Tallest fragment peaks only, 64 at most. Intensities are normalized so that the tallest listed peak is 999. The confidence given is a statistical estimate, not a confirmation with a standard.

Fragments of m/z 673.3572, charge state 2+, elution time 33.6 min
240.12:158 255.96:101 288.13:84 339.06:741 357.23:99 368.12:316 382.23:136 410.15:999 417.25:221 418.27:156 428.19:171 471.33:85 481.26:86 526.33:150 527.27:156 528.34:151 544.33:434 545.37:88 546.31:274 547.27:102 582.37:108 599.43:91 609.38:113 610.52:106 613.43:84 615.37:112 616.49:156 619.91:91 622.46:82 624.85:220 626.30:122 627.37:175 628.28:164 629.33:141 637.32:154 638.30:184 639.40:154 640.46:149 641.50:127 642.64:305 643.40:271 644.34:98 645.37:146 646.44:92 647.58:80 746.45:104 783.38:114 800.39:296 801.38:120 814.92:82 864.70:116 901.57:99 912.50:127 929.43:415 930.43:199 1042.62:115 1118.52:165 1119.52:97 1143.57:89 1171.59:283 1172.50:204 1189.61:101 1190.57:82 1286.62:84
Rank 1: RAGTLTAEELER
Match probability: 0.99
Modified residues: none
Elemental formula: C55H96N18O21
Calculated monoisotopic mass: 1344.6997 Da
Cleavages seen: 7 of 11
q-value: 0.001
Species: Trypanosoma cruzi
Order not shown by the fragments: G3-T6, A7-E8
Peak identities: 417.25 = y(3) | 546.31 = y(4) | 746.45 = y(6) | 1118.52 = y(10) | 1189.61 = y(11) | 800.39 = b(8) | 929.43 = b(9) | 1042.62 = b(10) | 1171.59 = b(11) | 368.12 = b(4)-H2O | 481.26 = b(5)-H2O | 582.37 = b(6)-H2O | 783.38 = b(8)-NH3 | 912.50 = b(9)-NH3 | 471.33 = a(5) | 1143.57 = a(11) | 547.27 = y(4) 13C | 801.38 = b(8) 13C | 930.43 = b(9) 13C | 1119.52 = y(10) 13C | 1172.50 = b(11) 13C | 1190.57 = y(11) 13C

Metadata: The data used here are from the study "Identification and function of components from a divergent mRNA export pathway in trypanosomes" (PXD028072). Sample origin: Trypanosoma cruzi Dm28c. Enzyme used for proteolysis: trypsin. Instrument used: LTQ Orbitrap XL ETD. Fragment masses are of low resolution, good to about 0.5 m/z.